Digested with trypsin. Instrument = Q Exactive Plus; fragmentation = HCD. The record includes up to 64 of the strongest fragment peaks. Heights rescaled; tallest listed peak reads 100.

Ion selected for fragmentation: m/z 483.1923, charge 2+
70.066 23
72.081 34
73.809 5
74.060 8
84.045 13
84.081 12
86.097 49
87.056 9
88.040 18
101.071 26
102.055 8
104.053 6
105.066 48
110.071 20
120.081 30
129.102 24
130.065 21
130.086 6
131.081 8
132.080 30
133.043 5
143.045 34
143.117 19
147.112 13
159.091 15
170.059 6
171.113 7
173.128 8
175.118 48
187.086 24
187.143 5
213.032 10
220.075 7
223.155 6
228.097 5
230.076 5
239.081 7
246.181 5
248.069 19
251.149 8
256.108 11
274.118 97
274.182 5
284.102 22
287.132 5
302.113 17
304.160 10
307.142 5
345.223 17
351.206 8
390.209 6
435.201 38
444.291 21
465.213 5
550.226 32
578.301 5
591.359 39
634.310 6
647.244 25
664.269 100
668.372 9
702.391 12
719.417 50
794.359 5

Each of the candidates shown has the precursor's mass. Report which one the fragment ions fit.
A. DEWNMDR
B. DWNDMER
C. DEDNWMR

Answer: B, DWNDMER.

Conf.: 0.99
Ion assignments: 84.045 is immonium E-H2O, 87.056 is immonium N, 88.040 is a1+, 102.055 is immonium E, 104.053 is immonium M, 159.091 is immonium W, 175.118 is y1+, 274.118 is a2+, 284.102 is b2-H2O+, 287.132 is y2-NH3+, 302.113 is b2+, 304.160 is y2+, 435.201 is y3+, 550.226 is y4+, 647.244 is y5-NH3+, 664.269 is y5+
Likely interfering peptide: SC[+57.0215]QFVAVR (2+), giving 248.069 is b2+, 345.223 is y3+, 444.291 is y4+, 591.359 is y5+, 719.417 is y6+